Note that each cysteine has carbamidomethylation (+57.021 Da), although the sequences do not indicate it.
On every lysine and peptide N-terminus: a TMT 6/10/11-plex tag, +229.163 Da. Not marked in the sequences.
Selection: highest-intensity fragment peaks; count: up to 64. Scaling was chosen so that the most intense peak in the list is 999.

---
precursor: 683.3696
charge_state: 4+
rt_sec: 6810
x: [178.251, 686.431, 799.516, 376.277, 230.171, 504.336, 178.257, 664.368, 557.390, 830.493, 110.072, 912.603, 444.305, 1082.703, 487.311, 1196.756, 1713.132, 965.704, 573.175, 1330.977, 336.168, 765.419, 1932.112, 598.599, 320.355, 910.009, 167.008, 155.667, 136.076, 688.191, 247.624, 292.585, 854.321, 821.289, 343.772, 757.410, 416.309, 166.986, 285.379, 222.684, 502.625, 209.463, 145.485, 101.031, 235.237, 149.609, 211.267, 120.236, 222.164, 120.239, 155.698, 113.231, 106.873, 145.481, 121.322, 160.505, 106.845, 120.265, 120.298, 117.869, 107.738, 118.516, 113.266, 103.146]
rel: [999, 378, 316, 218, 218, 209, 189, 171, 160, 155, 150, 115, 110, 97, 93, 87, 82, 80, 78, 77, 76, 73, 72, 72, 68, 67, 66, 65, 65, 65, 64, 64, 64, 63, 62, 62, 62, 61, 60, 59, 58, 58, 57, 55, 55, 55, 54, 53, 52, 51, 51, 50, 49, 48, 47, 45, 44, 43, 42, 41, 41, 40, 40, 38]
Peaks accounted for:
376.277: y(1)
504.336: y(2)
664.368: y(3)
765.419: y(4)
444.305: b(2)
557.390: b(3)
686.431: b(4)
799.516: b(5)
912.603: b(6)
1082.703: b(8)
1196.756: b(9)
910.009: b(14)^2+
487.311: y(2)-NH3
416.309: a(2)
110.072: immonium H
230.171: cleaved tag
Assignment: TILELLVANHPLDCM[Oxidation]TCQK
Certainty: high, 99%
Modified residues: oxidation on M15 | Calculated monoisotopic mass: 2729.4320 Da | Backbone bonds with an ion: 12 of 18 | Order taken from the database: T1-I2, V7-A8, H10-C14

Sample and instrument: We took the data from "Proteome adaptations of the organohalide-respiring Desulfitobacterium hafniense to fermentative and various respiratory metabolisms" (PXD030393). Derived from Desulfitobacterium hafniense DCB-2. Desulfitobacterium hafniense strain DCB-2 was grown in six conditions (pyruvate fermentation and five respiratory combinations of electron donors: pyruvate, lactate, H2; and acceptors: fumarate, the organohalide 3-chloro-4-hydroxyphenylacetate) to identify proteins linked to each energy metabolism. Triplicate cultures (18 samples) were split over two TMT10plex sets with a pooled bridge channel, each set fractionated into 12 OFF-Gel fractions. Sample conditions: strain: DCB-2; material: cells; extract: OFF-Gel peptide fraction; fraction: 05. Protease for the digest: trypsin. Instrument: Orbitrap Fusion Lumos; fragmentation: HCD.